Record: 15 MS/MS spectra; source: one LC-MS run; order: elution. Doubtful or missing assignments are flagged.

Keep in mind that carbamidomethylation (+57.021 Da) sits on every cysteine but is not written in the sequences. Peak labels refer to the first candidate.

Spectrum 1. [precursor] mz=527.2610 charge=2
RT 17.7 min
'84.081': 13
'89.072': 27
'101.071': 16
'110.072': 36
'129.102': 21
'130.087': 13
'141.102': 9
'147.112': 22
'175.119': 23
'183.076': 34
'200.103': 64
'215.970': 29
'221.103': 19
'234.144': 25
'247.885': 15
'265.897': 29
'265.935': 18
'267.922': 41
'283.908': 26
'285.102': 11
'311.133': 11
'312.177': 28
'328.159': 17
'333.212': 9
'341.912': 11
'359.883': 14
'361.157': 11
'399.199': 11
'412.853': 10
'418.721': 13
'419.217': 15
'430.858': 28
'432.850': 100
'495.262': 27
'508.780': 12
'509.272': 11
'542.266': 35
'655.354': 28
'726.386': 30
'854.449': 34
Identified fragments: 84.081 [immonium K-NH3], 110.072 [immonium H], 129.102 [y1-H2O], 130.087 [y1-NH3], 147.112 [y1], 221.103 [b2-CH4SO], 234.144 [y2], 285.102 [b2], 333.212 [y3], 361.157 [b6++], 495.262 [prec-CH4SO++]
Peptide candidates:
1) HM(ox)HIADVSK [good]
Likely also present: AQQAITEHR, charge 2, m/z 527.28; its peaks: 175.119 [y1], 200.103 [b2], 312.177 [y2], 328.159 [b3], 399.199 [b4], 542.266 [y4], 655.354 [y5], 726.386 [y6], 854.449 [y7]

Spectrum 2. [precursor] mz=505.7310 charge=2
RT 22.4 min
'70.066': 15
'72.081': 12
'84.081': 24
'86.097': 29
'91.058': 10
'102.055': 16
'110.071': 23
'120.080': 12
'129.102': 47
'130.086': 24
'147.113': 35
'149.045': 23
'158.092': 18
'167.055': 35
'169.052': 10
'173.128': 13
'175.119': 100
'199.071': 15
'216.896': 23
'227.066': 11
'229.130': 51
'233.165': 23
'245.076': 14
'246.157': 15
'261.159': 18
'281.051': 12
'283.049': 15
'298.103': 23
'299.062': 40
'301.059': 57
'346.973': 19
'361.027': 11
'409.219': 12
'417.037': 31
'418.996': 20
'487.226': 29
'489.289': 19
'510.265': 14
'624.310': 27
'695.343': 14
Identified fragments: 102.055 [a1], 158.092 [y1-NH3], 175.119 [y1], 227.066 [b2-H2O], 229.130 [y2-NH3], 245.076 [b2], 246.157 [y2], 298.103 [b3-H2O], 409.219 [y3], 510.265 [y4], 624.310 [y5], 695.343 [y6]
Peptide candidates:
1) EDAANTYAR [firm]

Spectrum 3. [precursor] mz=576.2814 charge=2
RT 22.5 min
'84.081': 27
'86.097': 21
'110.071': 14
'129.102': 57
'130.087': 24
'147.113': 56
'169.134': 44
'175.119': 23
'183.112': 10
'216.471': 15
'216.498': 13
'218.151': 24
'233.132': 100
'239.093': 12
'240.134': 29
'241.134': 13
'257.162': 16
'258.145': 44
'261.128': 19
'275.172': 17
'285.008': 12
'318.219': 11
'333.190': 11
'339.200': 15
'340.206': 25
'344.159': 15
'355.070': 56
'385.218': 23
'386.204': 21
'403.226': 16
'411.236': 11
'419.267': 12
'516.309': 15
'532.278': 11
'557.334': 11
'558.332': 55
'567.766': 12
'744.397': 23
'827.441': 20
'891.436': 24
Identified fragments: 84.081 [immonium K-NH3], 86.097 [immonium L/I], 129.102 [y1-H2O], 130.087 [y1-NH3], 147.113 [y1], 233.132 [a2], 257.162 [y2-H2O], 258.145 [y2-NH3], 261.128 [b2], 275.172 [y2], 385.218 [y3-H2O], 386.204 [y3-NH3], 403.226 [y3], 516.309 [y4], 567.766 [prec-NH3++], 744.397 [y6], 827.441 [y7-CH4SO], 891.436 [y7]
Peptide candidates:
1) M(ox)IM(ox)NNIQQK [firm]

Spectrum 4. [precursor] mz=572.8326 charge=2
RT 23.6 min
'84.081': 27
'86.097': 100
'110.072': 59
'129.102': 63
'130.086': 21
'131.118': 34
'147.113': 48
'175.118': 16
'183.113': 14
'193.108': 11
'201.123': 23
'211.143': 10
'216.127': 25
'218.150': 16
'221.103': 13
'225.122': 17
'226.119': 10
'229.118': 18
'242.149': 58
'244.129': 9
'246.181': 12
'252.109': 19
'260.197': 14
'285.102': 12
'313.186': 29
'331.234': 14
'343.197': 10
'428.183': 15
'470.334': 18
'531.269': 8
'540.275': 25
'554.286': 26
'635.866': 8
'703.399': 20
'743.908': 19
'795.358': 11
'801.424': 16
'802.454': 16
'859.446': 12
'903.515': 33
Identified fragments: 84.081 [immonium K-NH3], 86.097 [immonium L/I], 129.102 [y1-H2O], 130.086 [y1-NH3], 147.113 [y1], 225.122 [b2-NH3], 242.149 [b2], 246.181 [y2], 343.197 [b3], 703.399 [y6], 903.515 [y8]
Peptide candidates:
1) LQTVAEKEVK [firm]

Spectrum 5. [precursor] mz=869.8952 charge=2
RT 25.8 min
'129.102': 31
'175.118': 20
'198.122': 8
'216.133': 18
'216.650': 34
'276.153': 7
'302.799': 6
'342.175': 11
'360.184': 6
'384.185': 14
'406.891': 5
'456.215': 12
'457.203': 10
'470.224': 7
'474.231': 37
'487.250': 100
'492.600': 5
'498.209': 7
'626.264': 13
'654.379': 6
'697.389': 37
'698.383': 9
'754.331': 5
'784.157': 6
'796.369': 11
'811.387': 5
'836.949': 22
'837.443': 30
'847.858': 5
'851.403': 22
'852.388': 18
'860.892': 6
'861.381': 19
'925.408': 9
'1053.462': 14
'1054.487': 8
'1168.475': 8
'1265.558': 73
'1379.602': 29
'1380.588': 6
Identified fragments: 175.118 [y1], 342.175 [b4-H2O], 360.184 [b4], 456.215 [b5-H2O], 457.203 [b5-NH3], 474.231 [b5], 498.209 [y3], 626.264 [y4], 754.331 [y12++], 796.369 [y6], 860.892 [prec-H2O++], 861.381 [prec-NH3++], 925.408 [y7], 1053.462 [y8], 1168.475 [y9], 1265.558 [y10], 1379.602 [y11]
Peptide candidates:
1) GSSKNPDQEAVQCYR [firm]

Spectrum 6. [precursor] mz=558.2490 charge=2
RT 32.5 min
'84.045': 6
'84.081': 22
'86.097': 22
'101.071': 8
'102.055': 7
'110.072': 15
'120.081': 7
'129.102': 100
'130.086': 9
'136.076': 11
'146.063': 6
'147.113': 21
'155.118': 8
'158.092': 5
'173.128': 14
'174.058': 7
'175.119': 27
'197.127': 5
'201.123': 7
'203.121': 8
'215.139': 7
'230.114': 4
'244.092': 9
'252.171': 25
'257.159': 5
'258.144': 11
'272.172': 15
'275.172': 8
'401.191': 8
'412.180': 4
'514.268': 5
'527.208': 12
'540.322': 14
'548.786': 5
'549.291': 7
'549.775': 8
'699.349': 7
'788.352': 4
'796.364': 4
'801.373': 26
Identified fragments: 84.045 [immonium Q-NH3], 101.071 [immonium Q], 146.063 [a1], 158.092 [y1-NH3], 174.058 [b1], 175.119 [y1], 272.172 [y2], 514.268 [y4], 699.349 [y6]
Peptide candidates:
1) (ac)-MDQNANQPR [good]

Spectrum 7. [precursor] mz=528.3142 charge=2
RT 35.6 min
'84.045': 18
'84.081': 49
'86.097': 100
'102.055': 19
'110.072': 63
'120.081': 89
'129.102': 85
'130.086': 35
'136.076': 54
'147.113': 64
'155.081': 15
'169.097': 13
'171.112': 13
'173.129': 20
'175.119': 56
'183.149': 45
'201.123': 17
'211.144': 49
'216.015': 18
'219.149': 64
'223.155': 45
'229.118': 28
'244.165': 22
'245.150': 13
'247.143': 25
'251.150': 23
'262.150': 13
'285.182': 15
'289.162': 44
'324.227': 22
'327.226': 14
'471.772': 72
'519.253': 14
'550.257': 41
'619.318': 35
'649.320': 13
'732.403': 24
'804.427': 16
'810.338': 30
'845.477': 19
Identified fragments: 84.081 [immonium K-NH3], 86.097 [immonium L/I], 175.119 [y1], 183.149 [a2], 211.144 [b2], 289.162 [y2], 324.227 [b3], 471.772 [y8++], 619.318 [y5], 732.403 [y6], 845.477 [y7]
Peptide candidates:
1) LPLLSKDNR [firm]

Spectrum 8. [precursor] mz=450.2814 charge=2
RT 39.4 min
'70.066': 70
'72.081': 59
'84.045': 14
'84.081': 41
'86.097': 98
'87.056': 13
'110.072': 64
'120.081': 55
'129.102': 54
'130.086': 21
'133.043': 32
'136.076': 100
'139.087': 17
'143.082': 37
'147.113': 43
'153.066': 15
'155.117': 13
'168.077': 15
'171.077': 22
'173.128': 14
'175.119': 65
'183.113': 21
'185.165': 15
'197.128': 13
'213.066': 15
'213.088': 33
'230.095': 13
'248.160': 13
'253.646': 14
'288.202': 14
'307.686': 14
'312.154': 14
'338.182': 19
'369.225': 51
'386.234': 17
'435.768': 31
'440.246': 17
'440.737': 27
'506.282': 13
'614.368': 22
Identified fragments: 70.066 [immonium P], 72.081 [immonium V], 84.081 [immonium K-NH3], 86.097 [immonium L/I], 129.102 [y1-H2O], 130.086 [y1-NH3], 147.113 [y1], 312.154 [internal PDV], 386.234 [y7++], 440.246 [b4]
Peptide candidates:
1) KPDVISIK [good]

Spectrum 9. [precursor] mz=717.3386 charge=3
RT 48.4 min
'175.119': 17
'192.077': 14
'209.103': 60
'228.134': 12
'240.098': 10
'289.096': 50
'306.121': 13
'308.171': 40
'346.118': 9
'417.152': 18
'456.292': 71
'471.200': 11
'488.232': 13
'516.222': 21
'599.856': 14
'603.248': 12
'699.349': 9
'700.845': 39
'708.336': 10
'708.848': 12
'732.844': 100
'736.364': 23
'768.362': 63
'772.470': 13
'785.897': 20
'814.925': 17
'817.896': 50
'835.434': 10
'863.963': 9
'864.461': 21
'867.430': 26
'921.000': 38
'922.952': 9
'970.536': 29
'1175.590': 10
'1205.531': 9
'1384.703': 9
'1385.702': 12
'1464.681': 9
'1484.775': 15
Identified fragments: 289.096 [b3], 346.118 [internal GCQ], 417.152 [b4], 516.222 [b5], 700.845 [y13-CH4SO++], 732.844 [y13++], 736.364 [y14-CH4SO++], 768.362 [y14++], 772.470 [y7], 785.897 [y15-CH4SO++], 817.896 [y15++], 835.434 [y16-CH4SO++], 867.430 [y16++], 922.952 [y17-NH3++], 970.536 [y9-CH4SO], 1464.681 [y13]
Peptide candidates:
1) AGCQVVAPSDMM(ox)DGRVEAIK [tentative]
2) AGCQVVAPSDM(ox)MDGRVEAIK [tentative]
The fragments leave the site open.

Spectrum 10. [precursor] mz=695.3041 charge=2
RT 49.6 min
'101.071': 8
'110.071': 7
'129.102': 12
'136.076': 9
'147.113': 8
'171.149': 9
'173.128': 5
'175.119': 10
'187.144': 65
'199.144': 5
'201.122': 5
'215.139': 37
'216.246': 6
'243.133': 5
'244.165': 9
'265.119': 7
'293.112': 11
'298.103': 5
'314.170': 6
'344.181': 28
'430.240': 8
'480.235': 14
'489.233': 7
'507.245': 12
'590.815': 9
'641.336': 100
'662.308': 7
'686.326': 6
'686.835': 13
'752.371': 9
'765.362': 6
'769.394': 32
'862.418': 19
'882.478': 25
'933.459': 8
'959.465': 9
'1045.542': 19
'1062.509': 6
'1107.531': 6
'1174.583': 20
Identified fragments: 129.102 [y1-H2O], 147.113 [y1], 244.165 [y2], 298.103 [b3-H2O], 480.235 [y9++], 765.362 [y7], 862.418 [y8], 959.465 [y9]
Peptide candidates:
1) EGEDPPDGFMAPK [good]
Likely also present: TIEYLQPNPASR, charge 2, m/z 694.86; its peaks: 175.119 [y1], 215.139 [b2], 344.181 [b3], 430.240 [y4], 507.245 [b4], 641.336 [y6], 769.394 [y7], 882.478 [y8], 1045.542 [y9], 1174.583 [y10]

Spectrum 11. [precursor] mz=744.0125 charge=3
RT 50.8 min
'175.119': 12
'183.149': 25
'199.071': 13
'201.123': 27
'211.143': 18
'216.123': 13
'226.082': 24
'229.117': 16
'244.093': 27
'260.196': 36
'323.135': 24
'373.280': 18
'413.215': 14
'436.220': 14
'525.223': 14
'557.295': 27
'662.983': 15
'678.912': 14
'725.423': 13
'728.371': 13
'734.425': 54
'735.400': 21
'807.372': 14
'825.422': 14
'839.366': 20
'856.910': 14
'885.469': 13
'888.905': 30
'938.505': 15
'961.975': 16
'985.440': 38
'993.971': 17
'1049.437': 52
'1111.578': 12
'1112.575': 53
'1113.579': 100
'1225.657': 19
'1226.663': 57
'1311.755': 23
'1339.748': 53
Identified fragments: 226.082 [b2-H2O], 244.093 [b2], 323.135 [b3-H2O], 436.220 [b4-H2O], 525.223 [y9++], 662.983 [y17+++], 807.372 [y14-CH4SO++], 839.366 [y14++], 856.910 [y15-CH4SO++], 888.905 [y15++], 961.975 [y17-CH4SO++], 985.440 [y9-CH4SO], 993.971 [y17++], 1049.437 [y9]
Peptide candidates:
1) ENPLVNYTHLPTAM(ox)M(ox)DHSK [tentative]

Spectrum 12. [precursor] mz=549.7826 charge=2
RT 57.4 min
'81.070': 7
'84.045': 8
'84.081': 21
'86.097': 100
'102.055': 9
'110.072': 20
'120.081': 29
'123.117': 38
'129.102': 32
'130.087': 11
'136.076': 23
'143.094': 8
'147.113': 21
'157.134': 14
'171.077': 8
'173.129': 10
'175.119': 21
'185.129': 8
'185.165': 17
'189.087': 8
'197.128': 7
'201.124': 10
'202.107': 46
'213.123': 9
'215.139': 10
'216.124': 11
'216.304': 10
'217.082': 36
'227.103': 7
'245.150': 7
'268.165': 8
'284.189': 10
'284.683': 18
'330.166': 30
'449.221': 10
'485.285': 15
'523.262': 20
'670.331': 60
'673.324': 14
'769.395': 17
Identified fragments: 84.045 [immonium Q-NH3], 86.097 [immonium L/I], 120.081 [immonium F], 136.076 [immonium Y], 175.119 [y1], 189.087 [a2], 217.082 [b2], 330.166 [b3], 523.262 [y4], 670.331 [y5], 769.395 [y6]
Peptide candidates:
1) TDLVFGQYR [firm]

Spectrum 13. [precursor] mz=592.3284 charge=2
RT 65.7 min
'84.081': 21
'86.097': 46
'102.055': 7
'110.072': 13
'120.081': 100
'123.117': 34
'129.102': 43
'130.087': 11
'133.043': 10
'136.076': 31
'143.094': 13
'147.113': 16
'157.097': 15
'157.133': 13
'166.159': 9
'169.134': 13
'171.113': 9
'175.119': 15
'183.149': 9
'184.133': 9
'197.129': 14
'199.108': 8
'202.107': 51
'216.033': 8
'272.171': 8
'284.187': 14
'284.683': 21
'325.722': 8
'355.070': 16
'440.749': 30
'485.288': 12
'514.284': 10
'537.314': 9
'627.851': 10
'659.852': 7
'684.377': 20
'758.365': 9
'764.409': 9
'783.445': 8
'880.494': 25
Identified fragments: 84.081 [immonium K-NH3], 120.081 [immonium F], 129.102 [a2], 130.087 [y1-NH3], 147.113 [y1], 157.097 [b2], 440.749 [y7++], 514.284 [y8++], 684.377 [y5], 783.445 [y6], 880.494 [y7]
Peptide candidates:
1) GVFPVFDKFK [firm]

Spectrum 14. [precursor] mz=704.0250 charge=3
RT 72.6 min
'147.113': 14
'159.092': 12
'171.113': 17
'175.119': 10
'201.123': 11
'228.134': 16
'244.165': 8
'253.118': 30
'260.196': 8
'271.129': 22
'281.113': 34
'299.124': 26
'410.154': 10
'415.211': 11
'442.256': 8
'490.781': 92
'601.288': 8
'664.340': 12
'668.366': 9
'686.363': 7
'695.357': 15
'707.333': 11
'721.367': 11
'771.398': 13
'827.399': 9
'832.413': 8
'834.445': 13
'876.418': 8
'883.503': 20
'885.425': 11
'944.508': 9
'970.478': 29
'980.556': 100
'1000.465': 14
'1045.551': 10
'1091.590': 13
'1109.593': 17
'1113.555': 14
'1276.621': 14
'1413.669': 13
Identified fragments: 147.113 [y1], 159.092 [immonium W], 171.113 [b2], 228.134 [b3], 415.211 [y3], 601.288 [y4], 707.333 [y11++], 771.398 [y6], 834.445 [b8], 876.418 [y14-H2O++], 885.425 [y14++], 970.478 [y16++], 1000.465 [y8], 1113.555 [y9], 1276.621 [y10], 1413.669 [y11]
Peptide candidates:
1) GIGIENIHYLNDGLWHMK [firm]

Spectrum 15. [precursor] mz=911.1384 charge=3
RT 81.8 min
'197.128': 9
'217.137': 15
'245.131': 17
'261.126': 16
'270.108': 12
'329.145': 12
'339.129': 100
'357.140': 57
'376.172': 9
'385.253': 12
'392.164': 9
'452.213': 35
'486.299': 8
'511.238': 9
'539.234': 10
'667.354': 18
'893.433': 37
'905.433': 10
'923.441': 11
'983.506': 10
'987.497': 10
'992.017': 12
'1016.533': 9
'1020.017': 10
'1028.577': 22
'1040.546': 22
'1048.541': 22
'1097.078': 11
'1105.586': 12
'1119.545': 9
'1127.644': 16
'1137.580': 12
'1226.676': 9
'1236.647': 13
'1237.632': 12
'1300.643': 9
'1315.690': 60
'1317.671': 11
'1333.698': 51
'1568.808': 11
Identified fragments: 217.137 [a2], 245.131 [b2], 385.253 [y3], 392.164 [b3], 486.299 [y4], 511.238 [a4], 539.234 [b4], 983.506 [y19++], 1028.577 [y9], 1040.546 [y21++], 1097.078 [y22++], 1127.644 [y10], 1300.643 [y25-H2O++], 1568.808 [y15]
Peptide candidates:
1) IMM(ox)FIGGPATQGPGMVVGDELKTPIR [tentative]
2) IM(ox)MFIGGPATQGPGMVVGDELKTPIR [tentative]
The fragments leave the site open.

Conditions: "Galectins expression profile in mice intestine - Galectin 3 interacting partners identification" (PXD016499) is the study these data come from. Sample source (organism): Mus musculus. Experimental condition: strain: C57BL/6; material: jejunum enterocytes. Proteins were cut into peptides with trypsin. Fragmentation method: HCD.